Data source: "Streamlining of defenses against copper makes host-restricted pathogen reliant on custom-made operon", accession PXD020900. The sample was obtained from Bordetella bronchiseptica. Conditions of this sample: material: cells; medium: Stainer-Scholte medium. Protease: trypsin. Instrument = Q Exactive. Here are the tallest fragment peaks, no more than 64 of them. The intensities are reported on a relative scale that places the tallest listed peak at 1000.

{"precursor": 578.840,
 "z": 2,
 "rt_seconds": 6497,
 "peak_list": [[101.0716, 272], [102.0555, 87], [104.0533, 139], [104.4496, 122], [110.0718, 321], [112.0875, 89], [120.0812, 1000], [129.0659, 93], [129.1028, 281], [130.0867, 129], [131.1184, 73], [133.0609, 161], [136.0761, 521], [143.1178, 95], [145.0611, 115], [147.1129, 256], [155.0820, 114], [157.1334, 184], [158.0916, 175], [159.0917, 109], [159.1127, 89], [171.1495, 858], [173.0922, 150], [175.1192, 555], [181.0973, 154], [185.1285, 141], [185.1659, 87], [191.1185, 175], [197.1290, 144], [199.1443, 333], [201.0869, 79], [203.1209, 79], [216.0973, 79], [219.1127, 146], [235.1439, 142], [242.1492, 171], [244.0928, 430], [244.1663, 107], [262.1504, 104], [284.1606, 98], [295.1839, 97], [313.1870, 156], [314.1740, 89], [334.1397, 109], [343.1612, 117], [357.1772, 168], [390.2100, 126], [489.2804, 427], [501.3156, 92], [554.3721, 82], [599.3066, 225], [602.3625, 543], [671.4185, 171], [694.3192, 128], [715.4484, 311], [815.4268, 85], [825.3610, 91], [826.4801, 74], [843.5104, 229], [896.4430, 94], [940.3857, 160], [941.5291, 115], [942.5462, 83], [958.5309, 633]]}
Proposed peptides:
  VVDQLIVQSR: 0.99
Chemical formula: C50H89N15O16
Monoisotopic mass: 1155.6612 Da
Explained intensity: 40%
Bonds covered: 8 of 9
Source protein: Thiol:disulfide interchange protein DsbA (dsbA, Q7WDP8)
Residues: 199-208
Measured neutral mass: 1155.665 Da
Fragment matches: 101.0716 [imm(Q)], 112.0875 [imm(R-NH3)], 158.0916 [y1-NH3], 171.1495 [a2], 175.1192 [y1], 199.1443 [b2], 262.1504 [y2], 314.1740 [b3], 343.1612 [VDQ internal], 357.1772 [DQL internal], 390.2100 [y3], 489.2804 [y4], 602.3625 [y5], 715.4484 [y6], 826.4801 [y7-NH3], 843.5104 [y7], 958.5309 [y8]
Further peaks fit a co-eluting peptide: FADMATDMTR (2+, m/z 579.75): 219.1127 [b2], 334.1397 [b3], 694.3192 [y6], 825.3610 [y7], 940.3857 [y8]